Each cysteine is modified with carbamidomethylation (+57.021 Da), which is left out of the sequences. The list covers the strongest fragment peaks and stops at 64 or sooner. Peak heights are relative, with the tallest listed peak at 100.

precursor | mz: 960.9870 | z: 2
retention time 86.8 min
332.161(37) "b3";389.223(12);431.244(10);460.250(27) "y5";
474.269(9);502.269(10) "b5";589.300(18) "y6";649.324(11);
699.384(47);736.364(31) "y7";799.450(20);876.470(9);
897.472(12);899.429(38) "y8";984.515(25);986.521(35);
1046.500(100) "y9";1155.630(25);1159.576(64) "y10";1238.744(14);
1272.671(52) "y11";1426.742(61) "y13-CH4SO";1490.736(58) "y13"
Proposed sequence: LAM(ox)VAM(ox)LIFYFEAGQGK (prob. 99%)
Modified residues: oxidation on M3 and oxidation on M6 | Molecular formula: C89H137N19O24S2 | Monoisotopic mass: 1919.9525 Da | Precursor mass error: +3.6 ppm | Share of listed intensity explained: 68% | Backbone bonds with an ion: 10 of 16 | Neutral mass: 1919.959 Da | Residues the ladder does not order: L1-M3, A13-K17

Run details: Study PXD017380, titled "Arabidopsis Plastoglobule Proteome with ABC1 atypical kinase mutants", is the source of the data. The sample was prepared from Arabidopsis thaliana. Experimental condition: strain: Col-0; time: 2.5 weeks growth; medium: soil, 16 hour photoperiod. Enzyme used for proteolysis: trypsin. The experiment used Q Exactive as its mass spectrometer.